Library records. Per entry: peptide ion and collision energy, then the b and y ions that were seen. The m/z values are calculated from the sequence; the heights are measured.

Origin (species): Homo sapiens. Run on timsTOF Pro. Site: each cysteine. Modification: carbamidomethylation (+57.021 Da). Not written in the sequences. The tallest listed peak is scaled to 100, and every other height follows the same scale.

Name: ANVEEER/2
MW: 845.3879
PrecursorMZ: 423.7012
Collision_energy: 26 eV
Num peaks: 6
304.162 23 y2
433.204 35 y3
562.247 100 y4
661.315 25 y5
672.284 59 b6
775.358 47 y6

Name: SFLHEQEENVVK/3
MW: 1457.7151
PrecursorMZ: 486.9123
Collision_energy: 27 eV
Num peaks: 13
235.108 52 b2
459.293 39 y4
485.251 50 b4
556.273 100 y9++
588.335 36 y5
612.815 77 y10++
686.349 44 y11++
717.378 39 y6
742.352 54 b6
845.436 22 y7
974.479 37 y8
1000.437 30 b8
1111.538 53 y9

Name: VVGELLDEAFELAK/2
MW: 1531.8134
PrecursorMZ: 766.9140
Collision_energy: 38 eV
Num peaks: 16
256.166 54 b3
331.234 100 y3
385.208 48 b4
460.277 64 y4
498.292 50 b5
607.345 39 y5
611.376 32 b6
678.382 41 y6
807.425 32 y7
922.452 89 y8
926.483 29 b9
1035.536 20 y9
1148.620 81 y10
1277.662 37 y11
1334.684 57 y12
1433.752 48 y13